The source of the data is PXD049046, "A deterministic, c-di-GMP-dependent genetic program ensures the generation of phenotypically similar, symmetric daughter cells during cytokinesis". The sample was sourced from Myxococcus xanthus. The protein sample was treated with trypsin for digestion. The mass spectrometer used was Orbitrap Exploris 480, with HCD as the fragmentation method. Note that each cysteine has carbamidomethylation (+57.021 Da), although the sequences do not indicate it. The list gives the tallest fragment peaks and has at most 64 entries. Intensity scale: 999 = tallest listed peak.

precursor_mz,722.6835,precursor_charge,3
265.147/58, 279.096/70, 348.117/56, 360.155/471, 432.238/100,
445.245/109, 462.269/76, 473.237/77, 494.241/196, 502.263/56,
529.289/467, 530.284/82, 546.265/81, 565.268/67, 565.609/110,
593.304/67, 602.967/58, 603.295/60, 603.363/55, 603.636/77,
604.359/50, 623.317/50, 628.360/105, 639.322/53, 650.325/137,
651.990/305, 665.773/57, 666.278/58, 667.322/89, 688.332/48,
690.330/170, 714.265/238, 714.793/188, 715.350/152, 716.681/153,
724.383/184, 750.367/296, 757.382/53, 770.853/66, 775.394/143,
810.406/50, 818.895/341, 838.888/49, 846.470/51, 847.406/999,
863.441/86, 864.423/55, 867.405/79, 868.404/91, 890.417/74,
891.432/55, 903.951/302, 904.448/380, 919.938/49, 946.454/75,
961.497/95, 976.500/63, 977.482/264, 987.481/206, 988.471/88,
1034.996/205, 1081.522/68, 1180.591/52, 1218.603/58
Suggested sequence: PDFLGHAENPLREEEWAR - almost certain, 99%
Organism: Myxococcus xanthus; Precursor neutral mass: 2165.029 Da; Stretches of unproven order: A7-E8, P10-E15, W16-R18
Marked peaks:
| m/z | ion |
|---|---|
| 432.238 | y3 |
| 593.304 | y9(2+) |
| 650.325 | y10(2+) |
| 750.367 | y12(2+) |
| 818.895 | y13(2+) |
| 847.406 | y14(2+) |
| 903.951 | y15(2+) |
| 602.967 | y15(3+) |
| 977.482 | y16(2+) |
| 651.990 | y16(3+) |
| 1034.996 | y17(2+) |
| 690.330 | y17(3+) |
| 360.155 | b3 |
| 473.237 | b4 |
| 667.322 | b6 |
| 867.405 | b8 |
| 838.888 | y14-17(2+) |
| 445.245 | a4 |
| 639.322 | a6 |
| 716.681 | precursor-18(3+) |
| 904.448 | y15(2+) isotope |